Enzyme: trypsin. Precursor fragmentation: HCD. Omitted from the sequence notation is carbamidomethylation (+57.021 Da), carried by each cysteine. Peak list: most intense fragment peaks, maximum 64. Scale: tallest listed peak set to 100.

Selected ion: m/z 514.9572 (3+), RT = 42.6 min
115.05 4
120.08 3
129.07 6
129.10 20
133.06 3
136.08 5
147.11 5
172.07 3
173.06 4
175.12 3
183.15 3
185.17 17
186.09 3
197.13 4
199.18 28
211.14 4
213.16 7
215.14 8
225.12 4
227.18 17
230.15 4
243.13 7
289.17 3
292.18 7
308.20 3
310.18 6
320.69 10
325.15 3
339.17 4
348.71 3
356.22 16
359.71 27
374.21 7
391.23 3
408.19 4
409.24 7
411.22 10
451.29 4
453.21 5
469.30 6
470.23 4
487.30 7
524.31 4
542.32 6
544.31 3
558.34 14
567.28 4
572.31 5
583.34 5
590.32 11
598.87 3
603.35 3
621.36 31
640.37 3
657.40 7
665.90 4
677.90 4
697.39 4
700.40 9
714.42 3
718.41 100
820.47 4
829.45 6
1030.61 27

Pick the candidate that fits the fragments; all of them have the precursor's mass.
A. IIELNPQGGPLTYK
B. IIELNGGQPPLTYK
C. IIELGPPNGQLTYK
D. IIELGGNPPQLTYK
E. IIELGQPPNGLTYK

The answer is IIELNGGQPPLTYK, option B.

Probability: 0.99
Interpreted peaks:
115.05	int. GG
129.10	y1-H2O
136.08	Y immonium
147.11	y1
172.07	int. NG
183.15	int. PL-CO
186.09	int. GQ
197.13	int. LT-H2O
199.18	a2
211.14	int. PL
215.14	int. LT
225.12	int. IE-H2O
227.18	b2
243.13	int. IE
308.20	int. PPL
310.18	y2
356.22	b3
359.71	y6++
409.24	int. PPLT
411.22	y3
451.29	b4-H2O
469.30	b4
524.31	y4
572.31	int. PPLTY
583.34	b5
603.35	y5-H2O
621.36	y5
640.37	b6
697.39	b7
700.40	y6-H2O
718.41	y6
829.45	y7-NH3